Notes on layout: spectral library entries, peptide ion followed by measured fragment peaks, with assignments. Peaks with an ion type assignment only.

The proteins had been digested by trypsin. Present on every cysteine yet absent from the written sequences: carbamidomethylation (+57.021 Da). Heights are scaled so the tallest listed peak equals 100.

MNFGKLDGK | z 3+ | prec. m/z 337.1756
(86.096 100%)(immonium L/I) (104.053 79%)(immonium M)
(84.081 66%)(immonium K-NH3) (120.081 52%)(immonium F)
(129.102 51%)(y_1-H2O) (204.134 38%)(y_2)
(147.113 31%)(y_1) (130.086 19%)(y_1-NH3)
(617.355 14%)(y_6) (186.123 14%)(y_2-H2O)
(88.039 12%)(immonium D) (319.161 10%)(y_3)
(74.060 10%)(y_1 2+) (432.247 8%)(y_4)
(414.235 8%)(y_4-H2O) (87.055 6%)(immonium N)
(101.107 3%)(immonium K) (246.091 2%)(b_2)
(187.107 2%)(y_2-NH3)
Match probability: 0.99